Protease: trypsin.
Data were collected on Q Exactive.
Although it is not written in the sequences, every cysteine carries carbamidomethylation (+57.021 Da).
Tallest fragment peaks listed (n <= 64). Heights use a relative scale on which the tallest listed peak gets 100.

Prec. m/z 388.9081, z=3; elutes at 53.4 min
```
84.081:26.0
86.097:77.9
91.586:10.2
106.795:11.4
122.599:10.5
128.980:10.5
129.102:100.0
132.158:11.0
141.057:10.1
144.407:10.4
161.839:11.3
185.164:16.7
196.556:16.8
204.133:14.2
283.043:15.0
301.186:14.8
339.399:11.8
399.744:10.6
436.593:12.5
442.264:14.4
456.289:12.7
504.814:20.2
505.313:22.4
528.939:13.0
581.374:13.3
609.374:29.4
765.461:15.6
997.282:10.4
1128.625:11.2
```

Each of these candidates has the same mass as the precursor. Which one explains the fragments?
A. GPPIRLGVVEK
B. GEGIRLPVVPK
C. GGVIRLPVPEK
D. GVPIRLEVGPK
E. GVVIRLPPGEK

Option D, GVPIRLEVGPK. How many b and y ions match? 0 for A, 0 for B, 0 for C, 5 for D and 1 for E.

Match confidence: 0.99
Interpreted peaks: y3 301.186 | y7++ 399.744 | y8++ 456.289 | y9++ 504.814 | b7 765.461 | a2 129.102 | internal-PIRLE 609.374 | Imm-K-NH3 84.081 | Imm-L/I 86.097 | y9++ isotope 505.313